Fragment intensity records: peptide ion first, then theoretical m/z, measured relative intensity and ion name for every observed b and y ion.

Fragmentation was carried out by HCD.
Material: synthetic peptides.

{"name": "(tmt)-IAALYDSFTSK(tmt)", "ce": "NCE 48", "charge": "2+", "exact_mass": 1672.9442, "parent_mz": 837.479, "msms": [[343.254, 87, "b(1)"], [376.276, 23, "y(1)"], [414.291, 100, "b(2)"], [463.308, 19, "y(2)"], [485.328, 66, "b(3)"], [564.355, 10, "y(3)"], [598.413, 17, "b(4)"], [711.424, 3, "y(4)"], [761.476, 3, "b(5)"], [798.456, 7, "y(5)"], [876.503, 11, "b(6)"], [913.483, 2, "y(6)"], [963.535, 2, "b(7)"], [1076.546, 1, "y(7)"]]}

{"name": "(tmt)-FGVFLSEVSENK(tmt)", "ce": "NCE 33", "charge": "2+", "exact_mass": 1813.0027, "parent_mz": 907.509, "msms": [[376.276, 41, "y(1)"], [377.239, 55, "b(1)"], [434.260, 54, "b(2)"], [490.319, 56, "y(2)"], [533.328, 100, "b(3)"], [619.361, 22, "y(3)"], [680.397, 72, "b(4)"], [706.393, 60, "y(4)"], [793.481, 52, "b(5)"], [805.462, 38, "y(5)"], [880.513, 23, "b(6)"], [934.504, 22, "y(6)"], [1009.556, 38, "b(7)"], [1021.536, 56, "y(7)"], [1108.624, 25, "b(8)"], [1134.620, 31, "y(8)"], [1195.656, 9, "b(9)"], [1281.689, 48, "y(9)"], [1324.699, 12, "b(10)"], [1380.757, 6, "y(10)"], [1437.779, 23, "y(11)"], [1438.742, 16, "b(11)"]]}

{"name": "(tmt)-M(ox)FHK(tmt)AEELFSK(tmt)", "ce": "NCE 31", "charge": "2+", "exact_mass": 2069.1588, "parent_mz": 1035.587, "msms": [[376.276, 75, "y(1)"], [377.206, 28, "b(1)"], [463.308, 89, "y(2)"], [524.274, 17, "b(2)"], [609.839, 4, "b(6)^2+"], [610.376, 58, "y(3)"], [661.333, 24, "b(3)"], [674.360, 7, "b(7)^2+"], [705.424, 30, "y(8)^2+"], [723.460, 65, "y(4)"], [730.902, 9, "b(8)^2+"], [773.953, 42, "y(9)^2+"], [804.436, 20, "b(9)^2+"], [847.488, 86, "y(10)^2+"], [852.503, 52, "y(5)"], [981.545, 46, "y(6)"], [1018.591, 40, "b(4)"], [1052.583, 100, "y(7)"], [1089.628, 15, "b(5)"], [1218.671, 19, "b(6)"], [1347.713, 25, "b(7)"], [1409.840, 46, "y(8)"], [1460.797, 17, "b(8)"], [1546.899, 28, "y(9)"], [1607.866, 17, "b(9)"], [1693.968, 18, "y(10)"], [1694.898, 19, "b(10)"]]}

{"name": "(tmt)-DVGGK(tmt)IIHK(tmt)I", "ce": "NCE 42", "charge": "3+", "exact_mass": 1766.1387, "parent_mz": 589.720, "msms": [[313.713, 8, "y(3)^2+"], [345.197, 96, "b(1)"], [444.266, 25, "b(2)"], [458.287, 50, "b(5)^2+"], [489.360, 80, "y(2)"], [514.829, 61, "b(6)^2+"], [558.308, 9, "b(4)"], [571.371, 50, "b(7)^2+"], [605.426, 3, "y(6)^2+"], [626.419, 100, "y(3)"], [633.937, 7, "y(7)^2+"], [639.900, 31, "b(8)^2+"], [662.447, 20, "y(8)^2+"], [711.982, 39, "y(9)^2+"], [739.503, 39, "y(4)"], [852.587, 16, "y(5)"], [915.566, 17, "b(5)"], [1028.651, 12, "b(6)"], [1141.734, 11, "b(7)"]]}

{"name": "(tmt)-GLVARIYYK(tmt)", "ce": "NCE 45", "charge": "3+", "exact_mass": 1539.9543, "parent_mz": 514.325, "msms": [[287.192, 40, "b(1)"], [363.745, 21, "b(5)^2+"], [376.276, 100, "y(1)"], [400.276, 84, "b(2)"], [420.287, 10, "b(6)^2+"], [499.344, 93, "b(3)"], [501.819, 3, "b(7)^2+"], [521.816, 6, "y(6)^2+"], [539.339, 58, "y(2)"], [570.381, 37, "b(4)"], [702.402, 40, "y(3)"], [815.486, 16, "y(4)"], [1042.625, 3, "y(6)"]]}

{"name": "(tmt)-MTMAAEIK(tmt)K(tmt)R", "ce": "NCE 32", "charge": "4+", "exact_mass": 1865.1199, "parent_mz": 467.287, "msms": [[175.119, 71, "y(1)"], [334.911, 100, "y(4)^3+"], [462.258, 35, "b(2)"], [468.964, 6, "y(8)^3+"], [502.646, 12, "y(9)^3+"], [564.677, 65, "b(9)^3+"], [566.384, 6, "y(5)^2+"], [593.299, 18, "b(3)"], [601.903, 18, "y(6)^2+"], [637.421, 12, "y(7)^2+"], [664.336, 12, "b(4)"], [735.373, 6, "b(5)"], [753.466, 12, "y(9)^2+"], [864.416, 18, "b(6)"]]}

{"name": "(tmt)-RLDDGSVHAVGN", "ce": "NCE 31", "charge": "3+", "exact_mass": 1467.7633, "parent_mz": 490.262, "msms": [[133.061, 13, "y(1)"], [190.082, 15, "y(2)"], [289.151, 8, "y(3)"], [307.695, 13, "b(3)^2+"], [360.188, 2, "y(4)"], [365.208, 15, "b(4)^2+"], [437.235, 8, "b(6)^2+"], [486.769, 100, "b(7)^2+"], [497.247, 2, "y(5)"], [555.299, 64, "b(8)^2+"], [590.817, 36, "b(9)^2+"], [596.315, 2, "y(6)"], [640.351, 4, "b(10)^2+"], [668.862, 2, "b(11)^2+"], [972.531, 6, "b(7)"]]}

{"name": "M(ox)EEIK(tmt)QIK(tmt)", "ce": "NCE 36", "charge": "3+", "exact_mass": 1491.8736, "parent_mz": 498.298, "msms": [[277.085, 25, "b(2)"], [376.276, 100, "y(1)"], [406.128, 27, "b(3)"], [438.739, 6, "b(5)^2+"], [487.842, 78, "y(4)^2+"], [489.360, 38, "y(2)"], [544.384, 54, "y(5)^2+"], [608.905, 44, "y(6)^2+"], [617.418, 32, "y(3)"], [673.426, 16, "y(7)^2+"]]}

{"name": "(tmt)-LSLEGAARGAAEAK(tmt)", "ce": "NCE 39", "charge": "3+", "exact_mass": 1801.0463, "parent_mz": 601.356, "msms": [[324.200, 1, "y(4)^2+"], [343.254, 61, "b(1)"], [376.276, 54, "y(1)"], [430.286, 39, "b(2)"], [447.313, 86, "y(2)"], [466.280, 10, "y(7)^2+"], [501.798, 5, "y(8)^2+"], [514.309, 37, "b(8)^2+"], [537.317, 4, "y(9)^2+"], [542.819, 5, "b(9)^2+"], [543.370, 27, "b(3)"], [565.828, 100, "y(10)^2+"], [576.355, 44, "y(3)"], [578.338, 6, "b(10)^2+"], [613.856, 7, "b(11)^2+"], [630.349, 17, "y(11)^2+"], [647.393, 44, "y(4)"], [672.413, 42, "b(4)"], [678.378, 30, "b(12)^2+"], [686.891, 14, "y(12)^2+"], [713.896, 8, "b(13)^2+"], [718.430, 16, "y(5)"], [729.434, 35, "b(5)"], [730.407, 73, "y(13)^2+"], [775.451, 51, "y(6)"], [800.472, 34, "b(6)"], [871.509, 18, "b(7)"], [1459.807, 1, "y(13)"]]}